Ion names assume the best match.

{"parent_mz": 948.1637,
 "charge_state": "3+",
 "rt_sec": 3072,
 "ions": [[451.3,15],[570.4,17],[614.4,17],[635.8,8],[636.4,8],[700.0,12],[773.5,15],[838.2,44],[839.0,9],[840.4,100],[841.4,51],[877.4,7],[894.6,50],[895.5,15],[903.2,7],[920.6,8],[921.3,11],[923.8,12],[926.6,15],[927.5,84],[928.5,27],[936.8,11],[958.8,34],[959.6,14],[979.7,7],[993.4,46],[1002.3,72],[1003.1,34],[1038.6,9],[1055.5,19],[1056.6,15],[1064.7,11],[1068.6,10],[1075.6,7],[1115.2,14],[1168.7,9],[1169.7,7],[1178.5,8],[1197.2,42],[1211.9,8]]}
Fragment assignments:
| m/z | ion |
|---|---|
| 451.3 | y1+ +K(+304.21) |
| 614.4 | y2+ +Y |
| 840.4 | y4+ +PE |
| 927.5 | y5+ +S |
| 1055.5 | y6+ +Q |
| 1168.7 | y7+ +L |
| 570.4 | b2+ +K(+304.21)H |
| 1068.6 | b6+ |
| 635.8 | b8++ +AM |
| 700.0 | b9++ +Q |
| 773.5 | b10++ +M(+15.99) |
| 838.2 | b11++ +E |
| 894.6 | b12++ +L |
| 958.8 | b13++ +Q |
| 1002.3 | b14++ +S |
| 1115.2 | b16++ +PE |
| 1038.6 | y6-NH3+ |
| 841.4 | y4+ isotope |
| 928.5 | y5+ isotope |
| 1056.6 | y6+ isotope |
| 1169.7 | y7+ isotope |
Leading candidate: K(+304.21)HQELQAMQM(+15.99)ELQSPEYK(+304.21)
Assignment confidence: 75%
Alternatives: (+304.21)-KHQELQAMQM(+15.99)ELQSPEYK(+304.21) - 20%; K(+304.21)HQELQAM(+15.99)QMELQSPEYK(+304.21) - 5%
Too few site-determining ions to place the modification firmly.
Protein: ALK tyrosine kinase receptor (ALK, Q9UM73)
Taxon: Homo sapiens
Precursor neutral mass: 2841.469 Da

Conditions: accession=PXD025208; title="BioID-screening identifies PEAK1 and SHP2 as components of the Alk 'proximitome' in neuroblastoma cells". The analysed material came from Homo sapiens. Sample details: strain: neuroblastoma cell line expressing inducible ALK-BirA*; material: cells; extract: streptavidin pull-down of biotinylated proteins. Digestion: trypsin. MS2 spectra: CID, acquired on Orbitrap Fusion Lumos. The fragment scans are low resolution (about ±0.5 m/z).